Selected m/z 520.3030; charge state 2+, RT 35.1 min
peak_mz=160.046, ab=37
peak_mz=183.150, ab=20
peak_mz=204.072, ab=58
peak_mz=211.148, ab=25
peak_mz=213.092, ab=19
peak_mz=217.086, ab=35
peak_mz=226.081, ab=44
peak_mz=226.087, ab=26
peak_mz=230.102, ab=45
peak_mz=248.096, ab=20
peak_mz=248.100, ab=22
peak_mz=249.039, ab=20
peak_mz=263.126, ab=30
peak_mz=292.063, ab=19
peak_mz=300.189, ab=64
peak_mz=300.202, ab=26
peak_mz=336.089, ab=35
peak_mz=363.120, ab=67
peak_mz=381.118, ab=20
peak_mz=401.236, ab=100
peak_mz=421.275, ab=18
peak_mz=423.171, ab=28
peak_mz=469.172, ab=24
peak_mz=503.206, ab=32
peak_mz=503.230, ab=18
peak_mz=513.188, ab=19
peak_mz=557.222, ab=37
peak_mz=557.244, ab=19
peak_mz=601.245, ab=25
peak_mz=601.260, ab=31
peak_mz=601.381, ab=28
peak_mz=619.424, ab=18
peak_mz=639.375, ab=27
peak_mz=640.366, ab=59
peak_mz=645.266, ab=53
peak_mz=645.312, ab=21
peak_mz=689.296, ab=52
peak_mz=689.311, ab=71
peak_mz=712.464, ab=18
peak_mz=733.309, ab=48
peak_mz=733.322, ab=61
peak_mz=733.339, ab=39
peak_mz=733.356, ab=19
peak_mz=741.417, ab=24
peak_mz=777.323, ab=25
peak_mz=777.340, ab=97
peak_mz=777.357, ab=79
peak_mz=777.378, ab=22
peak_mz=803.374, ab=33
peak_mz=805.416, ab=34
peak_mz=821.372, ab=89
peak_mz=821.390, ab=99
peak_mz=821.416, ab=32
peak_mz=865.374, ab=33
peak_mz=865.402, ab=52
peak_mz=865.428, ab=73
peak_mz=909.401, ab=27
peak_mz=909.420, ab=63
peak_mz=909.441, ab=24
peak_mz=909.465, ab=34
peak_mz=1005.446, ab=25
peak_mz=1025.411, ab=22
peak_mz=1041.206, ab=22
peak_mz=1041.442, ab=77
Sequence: none found
Precursor neutral mass: 1038.591 Da

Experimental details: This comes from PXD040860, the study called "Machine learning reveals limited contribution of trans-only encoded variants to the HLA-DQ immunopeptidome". The sample analysed here came from Homo sapiens. The sample: run type: fraction series; strain: IHW09084; material: HLA-homozygous B lymphoblastoid cells; medium: RPMI with 15% fetal bovine serum and sodium pyruvate; extract: HLA-DQ-bound peptides (SPVL3 antibody affinity eluate); fraction: RP-HPLC fraction 24. Note that the peptides were measured with no protease digestion. The mass spectrometer was TripleTOF 5600.